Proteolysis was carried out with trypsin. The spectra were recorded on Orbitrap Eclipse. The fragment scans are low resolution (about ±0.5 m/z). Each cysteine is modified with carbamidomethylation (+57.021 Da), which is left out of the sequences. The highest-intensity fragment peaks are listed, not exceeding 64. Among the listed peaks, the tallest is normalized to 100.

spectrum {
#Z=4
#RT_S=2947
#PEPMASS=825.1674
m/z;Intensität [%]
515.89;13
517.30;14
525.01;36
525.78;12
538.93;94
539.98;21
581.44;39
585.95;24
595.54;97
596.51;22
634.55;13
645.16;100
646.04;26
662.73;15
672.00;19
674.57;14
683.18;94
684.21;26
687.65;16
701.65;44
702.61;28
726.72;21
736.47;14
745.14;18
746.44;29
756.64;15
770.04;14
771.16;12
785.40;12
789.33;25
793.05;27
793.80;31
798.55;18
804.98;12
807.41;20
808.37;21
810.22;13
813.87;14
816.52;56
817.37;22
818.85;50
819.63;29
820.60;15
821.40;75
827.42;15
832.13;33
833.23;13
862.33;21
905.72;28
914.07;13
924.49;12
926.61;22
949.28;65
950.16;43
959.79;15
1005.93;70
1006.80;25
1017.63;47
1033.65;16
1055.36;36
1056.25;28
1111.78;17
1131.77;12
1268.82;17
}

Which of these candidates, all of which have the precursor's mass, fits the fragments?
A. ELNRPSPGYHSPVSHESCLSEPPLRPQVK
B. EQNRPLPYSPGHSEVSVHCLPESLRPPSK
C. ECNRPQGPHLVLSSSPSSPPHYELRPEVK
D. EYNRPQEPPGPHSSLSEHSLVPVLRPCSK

It is C, ECNRPQGPHLVLSSSPSSPPHYELRPEVK. Ion matches (b and y): 6 for A, 4 for B, 24 for C and 8 for D.

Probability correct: 0.99
Interpreted peaks: 538.93 -> b9++; 585.95 -> y9++; 595.54 -> b10++; 634.55 -> y10++; 645.16 -> b11++; 701.65 -> b12++; 745.14 -> b13++; 770.04 -> y13++; 785.40 -> b6+; 818.85 -> y14++; 832.13 -> b15++; 862.33 -> y15++; 905.72 -> y16++; 949.28 -> y17++; 1005.93 -> y18++; 1033.65 -> y8+; 1055.36 -> y19++; 1111.78 -> y20++